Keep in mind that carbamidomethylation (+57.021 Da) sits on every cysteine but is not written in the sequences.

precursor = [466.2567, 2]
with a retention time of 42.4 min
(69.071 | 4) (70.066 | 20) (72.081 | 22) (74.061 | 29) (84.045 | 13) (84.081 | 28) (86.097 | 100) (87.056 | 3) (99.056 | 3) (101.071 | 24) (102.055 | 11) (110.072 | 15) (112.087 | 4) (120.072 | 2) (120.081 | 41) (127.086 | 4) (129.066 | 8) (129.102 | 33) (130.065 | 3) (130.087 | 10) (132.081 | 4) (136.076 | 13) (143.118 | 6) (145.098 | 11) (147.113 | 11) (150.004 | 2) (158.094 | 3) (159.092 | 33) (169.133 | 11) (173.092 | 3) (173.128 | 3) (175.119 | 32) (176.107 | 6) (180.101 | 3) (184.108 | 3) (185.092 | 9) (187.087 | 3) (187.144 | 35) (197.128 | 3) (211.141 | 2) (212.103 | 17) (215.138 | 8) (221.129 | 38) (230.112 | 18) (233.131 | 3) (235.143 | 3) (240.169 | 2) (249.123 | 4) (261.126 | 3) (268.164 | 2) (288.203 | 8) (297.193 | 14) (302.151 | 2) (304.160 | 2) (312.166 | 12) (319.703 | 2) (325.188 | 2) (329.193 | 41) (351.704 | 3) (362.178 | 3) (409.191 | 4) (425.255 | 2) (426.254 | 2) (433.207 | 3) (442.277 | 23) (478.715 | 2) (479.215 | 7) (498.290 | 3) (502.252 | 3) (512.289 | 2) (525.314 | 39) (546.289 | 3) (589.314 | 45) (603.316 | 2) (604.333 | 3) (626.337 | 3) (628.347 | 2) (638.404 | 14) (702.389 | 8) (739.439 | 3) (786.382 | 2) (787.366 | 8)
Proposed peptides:
- GATIM[Oxidation]IPGR (confidence 0.98)
Modifications: oxidation on M5
Monoisotopic mass: 930.4957 Da
Mass error: +3.4 ppm
Backbone bonds with an ion: 6 of 8
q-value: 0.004
Source protein: Short-chain collagen C4-like (DPMN_034599, A0A9D4M7T8)
Organism: Dreissena polymorpha
Observed mass: 930.499 Da
Fragment ions: imm(L/I) = 86.097 | y5 = 589.314 | y3 = 329.193 | y5-CH4SO = 525.314 | y1 = 175.119 | imm(T) = 74.061 | a2 = 101.071 | y4 = 442.277 | imm(P) = 70.066 | b3 = 230.112 | b3-H2O = 212.103 | y3-NH3 = 312.166 | y6 = 702.389 | b2 = 129.066 | imm(R-NH3) = 112.087 | y6^2 = 351.704 | y1-NH3 = 158.094 | b6 = 603.316 | b4-H2O = 325.188 | y4-NH3 = 425.255 | int IPG = 268.164 | y6-CH4SO^2 = 319.703

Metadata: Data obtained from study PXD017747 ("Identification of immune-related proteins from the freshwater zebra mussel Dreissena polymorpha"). The sample comes from Dreissena polymorpha. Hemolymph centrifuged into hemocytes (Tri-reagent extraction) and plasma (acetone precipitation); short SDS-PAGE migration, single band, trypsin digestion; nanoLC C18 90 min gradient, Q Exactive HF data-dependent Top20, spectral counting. The peptides come from proteins digested with trypsin. The mass spectrometer was Q Exactive HF.